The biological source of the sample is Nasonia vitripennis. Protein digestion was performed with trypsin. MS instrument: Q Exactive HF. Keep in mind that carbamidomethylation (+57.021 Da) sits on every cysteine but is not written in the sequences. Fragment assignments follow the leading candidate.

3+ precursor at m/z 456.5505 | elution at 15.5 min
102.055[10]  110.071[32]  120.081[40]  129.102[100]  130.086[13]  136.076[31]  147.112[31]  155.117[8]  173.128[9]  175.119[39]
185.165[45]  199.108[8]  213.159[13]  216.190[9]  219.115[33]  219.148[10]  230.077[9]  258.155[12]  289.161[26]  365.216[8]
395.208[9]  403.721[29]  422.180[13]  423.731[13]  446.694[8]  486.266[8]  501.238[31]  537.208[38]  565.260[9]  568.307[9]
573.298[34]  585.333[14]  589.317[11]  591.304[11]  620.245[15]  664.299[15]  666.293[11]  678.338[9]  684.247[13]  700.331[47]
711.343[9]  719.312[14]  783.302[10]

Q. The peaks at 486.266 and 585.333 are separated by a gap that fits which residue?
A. The gap comes to 99.067. The residue that fits is valine (V), residue mass 99.068.

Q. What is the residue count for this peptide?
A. The peptide is 12 residues long.

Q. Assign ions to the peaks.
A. y1 = 175.119; y3 = 422.180; b5 = 486.266; y4 = 537.208; b6-NH3 = 568.307; b6 = 585.333; y5-CH4SO = 620.245; y5 = 684.247; y6-CH4SO = 719.312; y6 = 783.302

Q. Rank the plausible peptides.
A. GKVNSVVM(+15.99)DSCR (prob. 98%)

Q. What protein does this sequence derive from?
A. Adenylyl cyclase-associated protein (A0A7M7QVC2), residues 1019 to 1030; number of other genes with the same peptide: 2.